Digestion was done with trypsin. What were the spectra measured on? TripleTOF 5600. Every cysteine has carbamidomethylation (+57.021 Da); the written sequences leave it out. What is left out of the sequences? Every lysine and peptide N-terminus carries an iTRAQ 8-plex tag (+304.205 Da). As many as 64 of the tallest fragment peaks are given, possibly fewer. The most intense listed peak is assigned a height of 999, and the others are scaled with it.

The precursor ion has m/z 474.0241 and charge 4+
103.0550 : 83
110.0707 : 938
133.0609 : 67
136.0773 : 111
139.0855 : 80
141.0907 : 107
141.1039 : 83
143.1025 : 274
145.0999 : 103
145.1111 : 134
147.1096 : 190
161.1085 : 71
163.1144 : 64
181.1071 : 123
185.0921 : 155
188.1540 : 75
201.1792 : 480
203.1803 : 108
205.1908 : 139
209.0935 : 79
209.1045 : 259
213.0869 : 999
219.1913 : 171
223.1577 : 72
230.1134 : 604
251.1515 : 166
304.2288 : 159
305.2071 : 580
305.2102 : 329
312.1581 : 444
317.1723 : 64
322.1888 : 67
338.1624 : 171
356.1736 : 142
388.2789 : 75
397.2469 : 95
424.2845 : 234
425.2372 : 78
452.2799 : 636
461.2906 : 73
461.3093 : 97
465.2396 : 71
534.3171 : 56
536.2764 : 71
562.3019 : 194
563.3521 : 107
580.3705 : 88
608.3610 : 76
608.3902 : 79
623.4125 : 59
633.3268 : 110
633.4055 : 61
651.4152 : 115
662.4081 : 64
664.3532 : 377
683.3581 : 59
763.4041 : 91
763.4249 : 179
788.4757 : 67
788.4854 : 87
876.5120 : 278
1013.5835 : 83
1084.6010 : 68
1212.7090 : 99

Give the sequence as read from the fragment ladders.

For precursor m/z 474.0241 and charge 4+: neutral mass 1892.067 Da.

The y ions, taken from the C-terminus, build up from water plus a proton (19.018):
y1 133.0609: +114.0431 = N
y2 230.1134: +97.0525 = P
y3 662.4081: +432.2947 = K(+304.21)
From the final y ion to the full peptide (MH+): 1230.67 = a gap that this step does not resolve

b series | from N-terminus | start H+ (1.007):
b1 452.2799: +451.2726 = F with the terminal +304.21
b3 664.3532: +212.0733 = maybe D + P; order not shown
b4 763.4249: +99.0717 = V
b5 876.5120: +113.0871 = L/I
b6 1013.5835: +137.0715 = H
b7 1084.6010: +71.0175 = A

From b 1084.6010, y 662.4081 and the neutral mass: 147.07 = F

That gives F<212.0733>VLHAFKPN; these steps do not settle the rest. Each L may be isoleucine.

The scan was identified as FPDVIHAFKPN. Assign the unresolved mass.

Gap 212.0733 -> PD (212.080)
The peptide's calculated mass is 1892.077 Da.

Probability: 0.99
Peaks accounted for: y2-NH3+ at 213.0869, imm H at 110.0707, b1+ at 452.2799, y2+ at 230.1134, b3+ at 664.3532, tag ion at 305.2102, b5+ at 876.5120, HA internal at 209.1045, a1+ at 424.2845, b4+ at 763.4249, IH internal at 251.1515, HAF internal at 356.1736, HA-CO internal at 181.1071, AFK internal at 651.4152, y8-NH3+ at 1212.7090, FK internal at 580.3705, b6+ at 1013.5835, PDVI internal at 425.2372, b7+ at 1084.6010, IHA internal at 322.1888, y1+ at 133.0609, HAFK internal at 788.4757, y3+ at 662.4081